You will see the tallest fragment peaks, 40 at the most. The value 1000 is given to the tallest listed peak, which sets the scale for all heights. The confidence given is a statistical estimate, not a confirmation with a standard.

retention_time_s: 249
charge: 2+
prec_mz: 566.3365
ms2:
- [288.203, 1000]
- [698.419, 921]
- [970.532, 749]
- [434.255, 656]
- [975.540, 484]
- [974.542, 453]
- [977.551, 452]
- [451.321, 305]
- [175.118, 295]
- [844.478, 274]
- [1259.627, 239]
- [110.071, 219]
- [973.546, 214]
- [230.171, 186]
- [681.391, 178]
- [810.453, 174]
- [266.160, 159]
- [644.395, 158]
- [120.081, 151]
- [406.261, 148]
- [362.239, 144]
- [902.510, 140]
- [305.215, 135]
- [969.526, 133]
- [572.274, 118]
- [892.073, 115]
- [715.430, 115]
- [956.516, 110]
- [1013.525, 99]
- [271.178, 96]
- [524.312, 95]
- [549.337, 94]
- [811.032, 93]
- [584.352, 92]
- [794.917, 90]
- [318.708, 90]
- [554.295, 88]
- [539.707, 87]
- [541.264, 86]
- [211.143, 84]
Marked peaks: 175.118 = y1; 211.143 = PL internal; 271.178 = y2-17; 288.203 = y2; 305.215 = cleaved tag; 406.261 = a1; 434.255 = b1; 524.312 = PLAEI internal; 644.395 = b3; 681.391 = y6-17; 698.419 = y6; 715.430 = b4; 844.478 = b5
Peptide matches:
* (tmtpro)-EPLAEIR - 95%
Monoisotopic mass: 1130.6620 Da
Precursor error: -3.1 ppm
Precursor neutral mass: 1130.658 Da
Residues the ladder does not order: P2-L3

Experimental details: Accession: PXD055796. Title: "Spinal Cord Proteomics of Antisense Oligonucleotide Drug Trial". Sample species: Homo sapiens. Sample conditions: run type: fraction series; material: spinal cord tissue; extract: high-pH reversed-phase peptide fraction; fraction: 54. The digest was prepared with trypsin. Precursors were fragmented using HCD; instrument: Orbitrap Astral.